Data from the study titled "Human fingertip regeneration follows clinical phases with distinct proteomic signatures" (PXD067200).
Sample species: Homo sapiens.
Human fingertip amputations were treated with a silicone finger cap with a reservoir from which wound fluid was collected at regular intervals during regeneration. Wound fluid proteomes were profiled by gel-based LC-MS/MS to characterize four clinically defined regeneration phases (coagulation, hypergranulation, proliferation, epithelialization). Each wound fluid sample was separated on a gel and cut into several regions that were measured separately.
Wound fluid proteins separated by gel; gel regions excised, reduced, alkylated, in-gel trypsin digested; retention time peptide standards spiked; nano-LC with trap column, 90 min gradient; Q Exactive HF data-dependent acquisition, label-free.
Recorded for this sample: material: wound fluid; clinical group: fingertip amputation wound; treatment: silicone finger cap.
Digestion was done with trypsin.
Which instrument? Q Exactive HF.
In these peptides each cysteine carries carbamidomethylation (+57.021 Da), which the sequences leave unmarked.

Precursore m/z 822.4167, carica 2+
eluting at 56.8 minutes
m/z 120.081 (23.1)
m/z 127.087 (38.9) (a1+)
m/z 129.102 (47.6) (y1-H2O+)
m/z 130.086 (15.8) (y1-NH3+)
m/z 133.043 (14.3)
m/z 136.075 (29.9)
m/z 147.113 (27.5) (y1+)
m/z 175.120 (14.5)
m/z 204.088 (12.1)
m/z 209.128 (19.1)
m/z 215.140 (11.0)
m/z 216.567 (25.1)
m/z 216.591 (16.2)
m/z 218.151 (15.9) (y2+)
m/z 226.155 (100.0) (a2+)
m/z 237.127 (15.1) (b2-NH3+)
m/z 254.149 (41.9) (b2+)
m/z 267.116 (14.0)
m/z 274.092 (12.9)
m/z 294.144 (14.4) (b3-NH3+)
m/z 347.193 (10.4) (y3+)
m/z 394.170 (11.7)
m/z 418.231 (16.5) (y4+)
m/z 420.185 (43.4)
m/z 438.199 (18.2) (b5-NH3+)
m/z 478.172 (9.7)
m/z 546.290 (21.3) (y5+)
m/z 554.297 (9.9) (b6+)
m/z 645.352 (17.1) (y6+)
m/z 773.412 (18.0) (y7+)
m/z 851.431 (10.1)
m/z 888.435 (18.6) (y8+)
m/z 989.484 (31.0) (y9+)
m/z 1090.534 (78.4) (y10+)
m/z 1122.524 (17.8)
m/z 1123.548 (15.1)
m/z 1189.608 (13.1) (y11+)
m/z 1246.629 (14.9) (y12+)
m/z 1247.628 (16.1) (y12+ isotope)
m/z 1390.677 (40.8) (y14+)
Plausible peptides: {"(+26.02)-QVGSGVTTDQVQAEAK": "tentative, 50%"}
Precursor neutral mass: 1642.819 Da